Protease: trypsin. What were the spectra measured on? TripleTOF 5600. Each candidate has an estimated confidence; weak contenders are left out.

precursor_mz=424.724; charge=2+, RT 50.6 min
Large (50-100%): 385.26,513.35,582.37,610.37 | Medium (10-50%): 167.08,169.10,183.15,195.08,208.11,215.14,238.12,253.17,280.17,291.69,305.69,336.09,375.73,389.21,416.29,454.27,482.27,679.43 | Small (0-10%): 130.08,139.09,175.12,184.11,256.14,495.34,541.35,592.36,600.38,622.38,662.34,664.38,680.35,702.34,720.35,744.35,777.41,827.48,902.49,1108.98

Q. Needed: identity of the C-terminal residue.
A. The residue is lysine (K).

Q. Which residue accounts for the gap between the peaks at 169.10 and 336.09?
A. The distance between the peaks is 166.99, which fits the residue mass of serine (S) with phosphorylation, 167.00.

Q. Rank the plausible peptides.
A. APS(ph)PIRK - high

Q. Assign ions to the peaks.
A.
m/z 169.10: b(2)
m/z 238.12: b(3)-H3PO4
m/z 291.69: y(5)-H3PO4^2
m/z 336.09: b(3)
m/z 375.73: precursor-H3PO4^2
m/z 389.21: y(6)^2
m/z 416.29: y(3)
m/z 513.35: y(4)
m/z 582.37: y(5)-H3PO4
m/z 662.34: y(5)-H2O
m/z 679.43: y(6)-H3PO4
m/z 680.35: y(5)
m/z 702.34: b(6)
m/z 777.41: y(6)